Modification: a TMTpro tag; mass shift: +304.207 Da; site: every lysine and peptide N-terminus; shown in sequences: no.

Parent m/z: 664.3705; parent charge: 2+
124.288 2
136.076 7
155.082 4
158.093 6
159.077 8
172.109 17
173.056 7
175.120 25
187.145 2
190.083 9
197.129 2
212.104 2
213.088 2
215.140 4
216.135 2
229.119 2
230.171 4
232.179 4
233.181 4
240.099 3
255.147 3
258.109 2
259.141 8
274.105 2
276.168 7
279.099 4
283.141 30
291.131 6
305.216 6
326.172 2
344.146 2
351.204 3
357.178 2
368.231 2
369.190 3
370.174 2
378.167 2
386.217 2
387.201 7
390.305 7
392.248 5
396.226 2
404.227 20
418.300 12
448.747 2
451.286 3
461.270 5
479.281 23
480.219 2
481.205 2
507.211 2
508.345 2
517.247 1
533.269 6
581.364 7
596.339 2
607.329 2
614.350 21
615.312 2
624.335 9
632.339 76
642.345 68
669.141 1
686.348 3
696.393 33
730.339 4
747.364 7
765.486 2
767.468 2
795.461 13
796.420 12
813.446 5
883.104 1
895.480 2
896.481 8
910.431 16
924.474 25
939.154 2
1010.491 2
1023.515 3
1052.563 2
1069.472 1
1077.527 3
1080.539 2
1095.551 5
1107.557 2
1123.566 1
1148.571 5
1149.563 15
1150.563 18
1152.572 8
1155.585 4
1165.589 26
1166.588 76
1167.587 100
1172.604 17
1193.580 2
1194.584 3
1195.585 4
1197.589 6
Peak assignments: 175.12 is y1 | 276.17 is y2 | 404.23 is y3 | 533.27 is y4 | 632.34 is y5 | 747.36 is y6 | 910.43 is y7 | 418.30 is b1 | 581.36 is b2 | 696.39 is b3 | 795.46 is b4 | 1052.56 is b6 | 158.09 is y1-NH3 | 259.14 is y2-NH3 | 386.22 is y3-H2O | 387.20 is y3-NH3 | 615.31 is y5-NH3 | 730.34 is y6-NH3 | 390.31 is a1 | 767.47 is a4 | 344.15 is int. DVE | 357.18 is int. VEQ | 378.17 is int. YDV | 507.21 is int. YDVE | 136.08 is immonium Y | 305.22 is cleaved tag
Best candidate: IYDVEQTR (90%)
PTMs: only the fixed ones
Theoretical neutral mass: 1326.7104 Da
Explained intensity: 30%
Bonds covered: 7 of 7
Protein: Ras GTPase-activating-like protein IQGAP2 (Iqgap2, Q3UQ44)
Position in protein: 92-99

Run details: The biological material was derived from Mus musculus. Hippocampal tissue fractions run on short gels, in-gel trypsin digestion, TMT18-plex labelling, pooled, basic pH RP fractionation, nano C18 90 min gradient LC-MS/MS on Orbitrap Exploris 480, data-dependent HCD. Sample details: run type: fraction series; material: hippocampus; fraction: 34. Enzyme: trypsin. The peptide ions were fragmented by HCD; the mass spectrometer was Orbitrap Exploris 480.